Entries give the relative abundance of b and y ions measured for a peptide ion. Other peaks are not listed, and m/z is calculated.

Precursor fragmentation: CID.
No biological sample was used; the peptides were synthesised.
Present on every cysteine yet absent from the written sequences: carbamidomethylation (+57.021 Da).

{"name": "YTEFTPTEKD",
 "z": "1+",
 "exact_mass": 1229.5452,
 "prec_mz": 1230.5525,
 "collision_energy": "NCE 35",
 "masses": [391.1823, 394.1609, 492.2300, 589.2828, 642.2770, 690.3304, 739.3297, 837.3989, 840.3774, 966.4415, 969.4200, 1067.4891, 1097.5150],
 "heights": [1, 1, 2, 100, 4, 21, 2, 26, 3, 16, 21, 5, 16],
 "ion": ["y3", "b3", "y4", "y5", "b5", "y6", "b6", "y7", "b7", "y8", "b8", "y9", "b9"]}

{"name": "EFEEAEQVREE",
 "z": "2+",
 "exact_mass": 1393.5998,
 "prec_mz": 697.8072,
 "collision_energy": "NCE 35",
 "masses": [277.1183, 406.1609, 433.2041, 495.2303, 532.2725, 535.2035, 559.7593, 606.2406, 624.2806, 633.2858, 660.3311, 735.2832, 789.3737, 860.4108, 863.3417, 962.4102, 989.4534, 1118.5112, 1247.5538],
 "heights": [8, 4, 100, 2, 38, 5, 9, 13, 14, 7, 39, 11, 34, 27, 14, 41, 15, 30, 3],
 "ion": ["b2", "b3", "y3", "y8²⁺", "y4", "b4", "b9²⁺", "b5", "b10²⁺", "y10²⁺", "y5", "b6", "y6", "y7", "b7", "b8", "y8", "b9", "b10"]}

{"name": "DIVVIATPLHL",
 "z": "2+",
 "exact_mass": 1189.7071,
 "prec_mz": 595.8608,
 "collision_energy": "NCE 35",
 "masses": [229.1183, 269.1608, 326.1949, 328.1867, 382.2449, 382.7369, 427.2551, 432.2711, 479.2976, 481.8053, 530.3135, 538.3474, 540.3392, 580.3453, 611.3763, 651.3824, 712.4240, 764.4665, 863.5349, 922.5608, 962.6033, 1059.6198],
 "heights": [13, 5, 2, 33, 4, 4, 56, 2, 98, 32, 42, 17, 69, 92, 55, 80, 72, 100, 38, 2, 11, 10],
 "ion": ["b2", "y2", "y6²⁺", "b3", "y3", "y7²⁺", "b4", "y8²⁺", "y4", "y9²⁺", "b10²⁺", "y10²⁺", "b5", "y5", "b6", "y6", "b7", "y7", "y8", "b9", "y9", "b10"]}

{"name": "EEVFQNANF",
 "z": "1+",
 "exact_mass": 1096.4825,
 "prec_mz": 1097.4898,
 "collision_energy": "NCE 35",
 "masses": [358.1609, 465.2092, 505.2293, 593.2678, 633.2878, 740.3362, 747.3308, 818.3679, 839.4046, 932.4108],
 "heights": [6, 10, 6, 41, 29, 73, 27, 100, 25, 82],
 "ion": ["b3", "y4", "b4", "y5", "b5", "y6", "b6", "b7", "y7", "b8"]}

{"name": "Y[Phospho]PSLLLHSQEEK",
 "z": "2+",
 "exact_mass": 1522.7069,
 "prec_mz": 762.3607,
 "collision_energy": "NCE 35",
 "masses": [276.1554, 341.0897, 379.1774, 405.1980, 428.1217, 435.7194, 452.7201, 492.2614, 496.2361, 533.2566, 541.2058, 548.8035, 560.2654, 592.3195, 620.2886, 624.7867, 640.8459, 654.2899, 689.3079, 757.3475, 767.3739, 870.4316, 904.4329, 983.5156, 991.4648, 1096.5997, 1119.5234, 1183.6317, 1248.5660, 1280.6844, 1377.6086],
 "heights": [12, 18, 2, 6, 16, 3, 2, 4, 4, 11, 10, 7, 2, 56, 59, 10, 29, 44, 13, 4, 3, 92, 40, 100, 8, 24, 10, 19, 38, 1, 28],
 "ion": ["y2", "b2", "y6²⁺", "y3", "b3", "y7²⁺", "b7²⁺", "y8²⁺", "b8²⁺", "y4", "b4", "y9²⁺", "b9²⁺", "y10²⁺", "y5", "b10²⁺", "y11²⁺", "b5", "b11²⁺", "y6", "b6", "y7", "b7", "y8", "b8", "y9", "b9", "y10", "b10", "y11", "b11"]}

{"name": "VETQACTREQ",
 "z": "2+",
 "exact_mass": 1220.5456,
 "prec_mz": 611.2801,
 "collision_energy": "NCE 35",
 "masses": [229.1183, 276.1190, 330.1660, 347.1529, 382.6714, 432.2201, 446.7007, 458.2245, 473.7242, 497.2245, 529.2617, 533.2678, 538.2455, 561.7458, 689.2923, 693.2985, 764.3356, 790.3400, 892.3942, 946.4411, 993.4418, 1075.4836],
 "heights": [14, 6, 7, 1, 2, 25, 4, 11, 8, 100, 44, 32, 73, 12, 9, 48, 49, 7, 20, 34, 36, 34],
 "ion": ["b2", "y2", "b3", "y5²⁺", "y6²⁺", "y3", "y7²⁺", "b4", "b8²⁺", "y8²⁺", "b5", "y4", "b9²⁺", "y9²⁺", "b6", "y5", "y6", "b7", "y7", "b8", "y8", "b9"]}

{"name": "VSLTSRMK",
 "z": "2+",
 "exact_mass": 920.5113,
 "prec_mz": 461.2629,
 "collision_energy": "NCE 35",
 "masses": [147.1128, 187.1077, 278.1533, 300.1918, 311.6707, 368.2127, 388.2102, 401.2395, 411.7287, 434.2544, 521.2864, 622.3341, 644.3726, 735.4182, 775.4131, 822.4502],
 "heights": [4, 13, 3, 2, 5, 75, 2, 6, 100, 8, 34, 79, 7, 43, 13, 18],
 "ion": ["y1", "b2", "y2", "b3", "y5²⁺", "y6²⁺", "b7²⁺", "b4", "y7²⁺", "y3", "y4", "y5", "b6", "y6", "b7", "y7"]}

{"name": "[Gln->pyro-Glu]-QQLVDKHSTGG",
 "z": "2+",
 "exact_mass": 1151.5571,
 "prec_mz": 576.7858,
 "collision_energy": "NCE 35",
 "masses": [234.1084, 240.0979, 293.6508, 321.1405, 351.1643, 353.1819, 400.6985, 416.7192, 452.2504, 457.2405, 458.1994, 460.2352, 510.7591, 521.2698, 539.2698, 567.2773, 586.2944, 701.3213, 800.3897, 832.4312, 913.4738, 919.4632],
 "heights": [6, 26, 2, 4, 3, 94, 13, 11, 26, 26, 21, 17, 16, 4, 6, 49, 34, 100, 30, 6, 5, 18],
 "ion": ["y3", "b2", "y6²⁺", "y4", "y7²⁺", "b3", "y8²⁺", "b7²⁺", "b4", "y9²⁺", "y5", "b8²⁺", "b9²⁺", "y10²⁺", "b10²⁺", "b5", "y6", "y7", "y8", "b7", "y9", "b8"]}

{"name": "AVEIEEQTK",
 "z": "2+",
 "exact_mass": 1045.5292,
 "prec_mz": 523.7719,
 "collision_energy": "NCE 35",
 "masses": [171.1128, 248.1605, 300.1554, 317.6558, 376.2191, 413.2395, 438.7191, 488.2533, 505.2617, 542.2820, 634.3043, 671.3246, 747.3883, 799.3832, 876.4309, 900.4309],
 "heights": [26, 13, 29, 2, 11, 21, 33, 8, 31, 12, 67, 8, 62, 13, 100, 11],
 "ion": ["b2", "y2", "b3", "y5²⁺", "y3", "b4", "y7²⁺", "y8²⁺", "y4", "b5", "y5", "b6", "y6", "b7", "y7", "b8"]}

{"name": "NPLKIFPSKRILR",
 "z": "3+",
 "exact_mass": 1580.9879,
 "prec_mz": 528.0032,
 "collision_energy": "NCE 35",
 "masses": [175.1190, 212.1030, 325.1870, 386.7612, 435.2876, 453.2820, 508.8218, 513.3107, 557.3882, 565.3638, 629.4113, 685.4832, 704.4454, 713.4344, 734.4797, 772.5152],
 "heights": [3, 3, 7, 5, 10, 2, 33, 2, 2, 100, 57, 11, 3, 2, 2, 3],
 "ion": ["y1", "b2", "b3", "y6²⁺", "y7²⁺", "b4", "y8²⁺", "b9²⁺", "y4", "y9²⁺", "y10²⁺", "y5", "b12²⁺", "b6", "y12²⁺", "y6"]}

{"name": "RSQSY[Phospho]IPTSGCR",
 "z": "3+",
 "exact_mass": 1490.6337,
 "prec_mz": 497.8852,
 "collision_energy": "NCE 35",
 "masses": [175.1190, 244.1404, 339.1554, 351.6340, 372.1990, 392.1711, 395.6974, 408.1760, 456.7024, 459.2310, 479.2031, 507.2262, 550.7422, 580.2508, 659.2683, 677.3035, 702.2607, 815.3447],
 "heights": [1, 1, 100, 8, 1, 12, 2, 34, 9, 3, 14, 6, 11, 5, 24, 48, 44, 54],
 "ion": ["y1", "b2", "y6²⁺", "b5²⁺", "b3", "y3", "y7²⁺", "b6²⁺", "b7²⁺", "b4", "y4", "b8²⁺", "b9²⁺", "y5", "b11²⁺", "y6", "b5", "b6"]}